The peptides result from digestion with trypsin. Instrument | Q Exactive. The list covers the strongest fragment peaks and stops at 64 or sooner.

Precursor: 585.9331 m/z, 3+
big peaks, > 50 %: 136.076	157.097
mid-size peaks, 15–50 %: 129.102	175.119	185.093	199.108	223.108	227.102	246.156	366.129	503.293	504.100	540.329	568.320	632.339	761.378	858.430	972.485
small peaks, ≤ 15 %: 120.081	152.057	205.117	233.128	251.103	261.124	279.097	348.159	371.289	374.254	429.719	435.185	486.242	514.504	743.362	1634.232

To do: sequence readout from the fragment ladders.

Precursor (3+) at m/z 585.9331: neutral mass 1754.777 Da.

y ions: C-terminus first, starting mass water plus a proton (19.018):
y1 175.119: +156.101 = R
y2 246.156: +71.037 = A
y3 374.254: +128.098 = K
y4 503.293: +129.039 = E
y5 632.339: +129.046 = E
y6 761.378: +129.039 = E
y7 858.430: +97.052 = P
y8 972.485: +114.055 = N
MH+ exceeds the last y ion by 783.30, corresponding to an unassigned stretch

Take a proton (1.007) as the start and read the b series from the N-terminus:
b2 185.093: +184.086 = maybe P + S; order not shown
b3 348.159: +163.066 = Y
b4 435.185: +87.026 = S

Given the precursor mass, the b ion at 435.185 and the y ion at 972.485 break bonds that are 349.12 apart: an unassigned stretch

These steps get as far as [gap 184.086]YS[gap 349.12]NPEEEKAR, leaving the gaps open.

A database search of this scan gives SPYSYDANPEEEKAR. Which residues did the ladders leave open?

SP weighs 184.085, for the gap of 184.086.
YDA weighs 349.127, for the gap of 349.12.
The peptide's calculated mass is 1754.775 Da.

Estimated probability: 99%
What each peak is:
  136.076 immonium Y
  157.097 a2
  858.430 y7
  223.108 YS-CO internal
  185.093 b2
  632.339 y5
  199.108 PE-CO internal
  227.102 PE internal
  972.485 y8
  366.129 SYD internal
  761.378 y6
  503.293 y4
  246.156 y2
  175.119 y1
  743.362 y6-H2O
  374.254 y3
  429.719 y7++
  435.185 b4
  348.159 b3
  261.124 PY internal
  279.097 YD internal
  233.128 PY-CO internal
  251.103 YS internal